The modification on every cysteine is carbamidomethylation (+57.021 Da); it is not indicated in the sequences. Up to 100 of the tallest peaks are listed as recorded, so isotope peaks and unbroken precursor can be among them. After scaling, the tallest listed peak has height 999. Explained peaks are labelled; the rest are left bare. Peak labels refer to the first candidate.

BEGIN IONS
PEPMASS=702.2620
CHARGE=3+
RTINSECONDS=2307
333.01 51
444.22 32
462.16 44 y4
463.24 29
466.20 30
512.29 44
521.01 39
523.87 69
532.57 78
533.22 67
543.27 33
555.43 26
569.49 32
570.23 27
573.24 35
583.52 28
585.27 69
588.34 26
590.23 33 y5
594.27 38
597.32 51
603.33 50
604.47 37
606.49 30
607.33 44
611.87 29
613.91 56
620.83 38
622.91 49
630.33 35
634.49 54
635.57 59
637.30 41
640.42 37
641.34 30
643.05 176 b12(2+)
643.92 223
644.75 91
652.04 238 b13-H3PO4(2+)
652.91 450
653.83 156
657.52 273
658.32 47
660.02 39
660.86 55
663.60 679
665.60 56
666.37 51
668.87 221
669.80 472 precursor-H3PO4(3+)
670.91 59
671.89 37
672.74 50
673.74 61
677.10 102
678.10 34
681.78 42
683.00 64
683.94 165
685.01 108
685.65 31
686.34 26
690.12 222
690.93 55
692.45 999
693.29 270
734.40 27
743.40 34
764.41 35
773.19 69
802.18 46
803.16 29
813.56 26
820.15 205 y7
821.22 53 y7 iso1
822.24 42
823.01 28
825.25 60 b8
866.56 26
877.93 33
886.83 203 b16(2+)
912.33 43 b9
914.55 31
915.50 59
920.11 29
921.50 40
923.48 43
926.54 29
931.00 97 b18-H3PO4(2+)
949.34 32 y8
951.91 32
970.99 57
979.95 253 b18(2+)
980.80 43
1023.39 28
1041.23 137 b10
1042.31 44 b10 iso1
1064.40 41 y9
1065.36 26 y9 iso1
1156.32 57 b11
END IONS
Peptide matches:
  PGVTS(ph)TSDSEDEDDQEGEK | unlikely
  PGVT(ph)STSDSEDEDDQEGEK | unlikely
  PGVTSTS(ph)DSEDEDDQEGEK | unlikely
  PGVTST(ph)SDSEDEDDQEGEK | unlikely
The peaks do not settle the modification site.
Source protein: PC4 and SFRS1-interacting protein (Psip1, Q99JF8) | Protein positions: 266-284

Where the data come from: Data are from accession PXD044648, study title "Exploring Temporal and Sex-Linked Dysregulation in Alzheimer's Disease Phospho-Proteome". The sample derives from Mus musculus. Recorded for this sample: material: hippocampus; time: 9 months of age; extract: TiO2-enriched phosphopeptides. Digestion protease: trypsin. Recorded with CID fragmentation (instrument: LTQ Orbitrap Elite). The fragment scans are low resolution (about ±0.5 m/z).